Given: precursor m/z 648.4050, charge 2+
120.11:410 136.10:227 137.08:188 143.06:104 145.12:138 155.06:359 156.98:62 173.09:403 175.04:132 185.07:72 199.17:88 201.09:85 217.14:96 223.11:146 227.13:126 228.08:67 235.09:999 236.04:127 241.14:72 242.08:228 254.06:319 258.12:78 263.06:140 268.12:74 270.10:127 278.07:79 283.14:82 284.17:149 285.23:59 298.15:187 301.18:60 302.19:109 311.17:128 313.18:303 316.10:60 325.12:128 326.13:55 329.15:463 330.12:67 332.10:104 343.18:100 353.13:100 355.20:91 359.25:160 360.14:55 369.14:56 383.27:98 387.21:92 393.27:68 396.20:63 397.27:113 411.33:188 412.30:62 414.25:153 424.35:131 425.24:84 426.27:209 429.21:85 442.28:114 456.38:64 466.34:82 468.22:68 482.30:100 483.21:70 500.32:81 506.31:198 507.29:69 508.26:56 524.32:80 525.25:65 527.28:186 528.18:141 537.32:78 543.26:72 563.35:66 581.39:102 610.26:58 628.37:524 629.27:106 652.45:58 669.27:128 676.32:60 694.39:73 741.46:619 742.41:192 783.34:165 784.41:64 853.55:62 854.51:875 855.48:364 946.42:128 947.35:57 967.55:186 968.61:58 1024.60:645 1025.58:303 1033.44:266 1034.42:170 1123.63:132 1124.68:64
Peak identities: y1 = 155.06; y2 = 242.08; y3 = 313.18; y4 = 426.27; y5 = 527.28; y6 = 628.37; y7 = 741.46; y8 = 854.51; y9 = 967.55; y10 = 1024.60; b2 = 173.09; b4 = 329.15; b5 = 442.28; y6-H2O = 610.26; b3-H2O = 254.06; b4-H2O = 311.17; b6-H2O = 537.32; a2 = 145.12; a4 = 301.18; a5 = 414.25; y11 or b12-H2O = 1123.63; y6 isotope = 629.27; y7 isotope = 742.41; y8 isotope = 855.48; y9 isotope = 968.61; y10 isotope = 1025.58
Best hit: ATVGILITTIASK[Label:13C(6)15N(2)] (confidence 99%)
Mods: a heavy SILAC label on K13
Chemical formula: C52[13C]6H106N12[15N]2O18
Precursor error: +0.2 ppm
Neutral mass: 1294.795 Da

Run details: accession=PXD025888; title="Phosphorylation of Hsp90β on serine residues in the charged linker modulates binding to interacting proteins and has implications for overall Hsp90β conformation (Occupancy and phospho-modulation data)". Derived from Homo sapiens. Instrument used: Orbitrap Fusion. MS2 resolution: low (0.5 m/z tolerance).